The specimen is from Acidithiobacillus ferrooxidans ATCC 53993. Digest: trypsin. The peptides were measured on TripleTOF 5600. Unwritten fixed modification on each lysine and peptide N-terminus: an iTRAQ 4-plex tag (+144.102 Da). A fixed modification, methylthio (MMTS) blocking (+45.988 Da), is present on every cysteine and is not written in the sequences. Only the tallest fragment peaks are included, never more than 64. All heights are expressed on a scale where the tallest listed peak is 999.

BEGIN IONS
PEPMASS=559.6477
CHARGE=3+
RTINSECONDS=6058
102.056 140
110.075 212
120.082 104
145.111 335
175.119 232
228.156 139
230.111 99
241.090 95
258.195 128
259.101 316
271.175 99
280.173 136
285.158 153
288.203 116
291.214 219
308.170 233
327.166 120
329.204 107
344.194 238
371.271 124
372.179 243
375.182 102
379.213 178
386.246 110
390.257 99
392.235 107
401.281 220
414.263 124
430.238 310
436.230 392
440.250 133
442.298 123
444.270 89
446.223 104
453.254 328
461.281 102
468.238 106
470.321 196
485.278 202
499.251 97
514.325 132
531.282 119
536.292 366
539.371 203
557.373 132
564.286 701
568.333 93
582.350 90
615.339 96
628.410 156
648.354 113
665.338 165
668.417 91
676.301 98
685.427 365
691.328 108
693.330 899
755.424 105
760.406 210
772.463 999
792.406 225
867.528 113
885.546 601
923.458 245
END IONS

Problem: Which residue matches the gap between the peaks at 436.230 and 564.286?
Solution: The spacing comes out at 128.056. That corresponds to glutamine (Q), residue mass 128.059.

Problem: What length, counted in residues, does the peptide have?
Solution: 14 residues long.

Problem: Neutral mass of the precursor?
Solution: Evaluating 3 × (m/z − 1.00728) gives 1675.921 Da.

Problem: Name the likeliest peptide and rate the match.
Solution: YAGQEVISGNIIIR
Match confidence: high

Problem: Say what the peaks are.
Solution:
ion	m/z
imm(E)	102.056
y1	175.119
int SGN-H2O	241.090
int SGN	259.101
y2-NH3	271.175
a1	280.173
y2	288.203
b1	308.170
b2	379.213
y3	401.281
b3	436.230
a4	536.292
b4	564.286
y5	628.410
a5	665.338
b5-NH3	676.301
y6	685.427
b5	693.330
y7	772.463
b6	792.406
y8-H2O	867.528
y8	885.546

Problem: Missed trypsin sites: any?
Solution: Count: 0.

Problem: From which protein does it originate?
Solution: Large ribosomal subunit protein bL27 (rpmA, B5ELU3), residues 26 to 39.